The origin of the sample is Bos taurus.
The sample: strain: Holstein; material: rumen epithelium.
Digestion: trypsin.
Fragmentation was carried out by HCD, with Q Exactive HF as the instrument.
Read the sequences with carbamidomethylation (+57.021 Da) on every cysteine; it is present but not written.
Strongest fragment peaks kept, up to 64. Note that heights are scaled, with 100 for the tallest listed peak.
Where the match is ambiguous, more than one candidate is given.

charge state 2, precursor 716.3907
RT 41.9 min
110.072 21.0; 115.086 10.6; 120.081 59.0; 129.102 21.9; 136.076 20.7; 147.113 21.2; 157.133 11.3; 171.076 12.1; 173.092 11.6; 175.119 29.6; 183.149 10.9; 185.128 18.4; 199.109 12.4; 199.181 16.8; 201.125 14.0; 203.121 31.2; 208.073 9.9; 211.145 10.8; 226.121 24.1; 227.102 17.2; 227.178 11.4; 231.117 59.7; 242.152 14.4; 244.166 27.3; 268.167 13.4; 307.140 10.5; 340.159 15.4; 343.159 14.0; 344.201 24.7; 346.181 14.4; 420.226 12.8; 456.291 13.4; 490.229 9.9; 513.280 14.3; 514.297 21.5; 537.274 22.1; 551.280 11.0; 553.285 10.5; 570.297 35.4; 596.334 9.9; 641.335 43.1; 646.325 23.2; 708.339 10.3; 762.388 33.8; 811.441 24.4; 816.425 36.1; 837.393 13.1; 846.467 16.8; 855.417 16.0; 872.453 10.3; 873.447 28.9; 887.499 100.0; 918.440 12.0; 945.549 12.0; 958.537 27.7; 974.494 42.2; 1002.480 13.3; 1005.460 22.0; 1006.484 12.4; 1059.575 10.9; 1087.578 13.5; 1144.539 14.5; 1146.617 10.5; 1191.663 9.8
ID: LATSTAPYIPELR, 0.95
Mods: none; Formula: C65H106N16O20; Intensity explained: 20%; Cleavages seen: 7 of 12; Source protein: Serine/threonine-protein kinase MRCK gamma (CDC42BPG, A0A3Q1MA37); Residues: 344-356; Taxon: Bos taurus; Precursor neutral mass: 1430.767 Da; Order taken from the database: L1-A2, P7-I9, P10-L12
Peak assignments: 887.499 y(7); 175.119 y(1); 958.537 y(8); 514.297 y(4); 136.076 Imm-Y; 185.128 b(2); 268.167 b(3)-H2O; 157.133 a(2); 1059.575 y(9); 1146.617 y(10)
Apparently also in the isolation window: MVIITGPPEAQFK, 2+, precursor 715.89. Ions: 147.113 y(1); 231.117 b(2); 344.201 b(3); 816.425 y(7); 873.447 y(8); 974.494 y(9); 1087.578 y(10)